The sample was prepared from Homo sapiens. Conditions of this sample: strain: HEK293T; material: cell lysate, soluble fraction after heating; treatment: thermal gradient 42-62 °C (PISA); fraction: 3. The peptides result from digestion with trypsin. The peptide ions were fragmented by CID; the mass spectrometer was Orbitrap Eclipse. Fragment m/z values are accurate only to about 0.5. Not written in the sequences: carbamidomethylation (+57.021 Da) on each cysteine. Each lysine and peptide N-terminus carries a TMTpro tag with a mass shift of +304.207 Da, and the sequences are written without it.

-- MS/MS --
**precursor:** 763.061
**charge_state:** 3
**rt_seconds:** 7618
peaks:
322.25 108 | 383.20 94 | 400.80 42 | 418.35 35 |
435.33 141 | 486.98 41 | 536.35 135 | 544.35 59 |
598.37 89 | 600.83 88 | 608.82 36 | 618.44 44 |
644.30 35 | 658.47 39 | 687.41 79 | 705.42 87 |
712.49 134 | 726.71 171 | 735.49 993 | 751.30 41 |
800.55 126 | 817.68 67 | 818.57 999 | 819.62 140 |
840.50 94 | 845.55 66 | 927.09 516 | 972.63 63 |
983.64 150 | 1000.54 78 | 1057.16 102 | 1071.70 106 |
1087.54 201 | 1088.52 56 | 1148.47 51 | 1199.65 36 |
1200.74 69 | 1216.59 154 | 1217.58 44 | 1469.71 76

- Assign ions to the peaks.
    322.25 y2+
  435.33 y3+
  486.98 b7++
  536.35 b8++
  544.35 y8++
  598.37 y4+
  600.83 b9++
  608.82 y9++
  618.44 b3+
  644.30 b10++
  658.47 y10++
  705.42 b4+
  712.49 y5+
  726.71 y12-H2O++ or y12-NH3++
  735.49 y12++
  800.55 b5-H2O+
  818.57 b5+
  819.62 b5+ isotope
  840.50 y6+
  845.55 b13++
  927.09 b14++
  972.63 b7+
  983.64 b15++
  1000.54 y7+
  1057.16 b16++
  1071.70 b8+
  1087.54 y8+
  1088.52 y8+ isotope
  1199.65 y9-NH3+
  1200.74 b9+
  1216.59 y9+
  1217.58 y9+ isotope
  1469.71 y12+

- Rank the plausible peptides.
  * IAESLPGVESCQNYLFR - confident, 99%

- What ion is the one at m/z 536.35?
  You are looking at b8++ at m/z 536.35, which corresponds to the first 8 residues (IAESLPGV), charge 2+.

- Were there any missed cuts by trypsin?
  No missed sites.

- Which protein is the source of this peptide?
  Histone-lysine N-methyltransferase 2D (KMT2D, O14686), residues 5304 to 5320.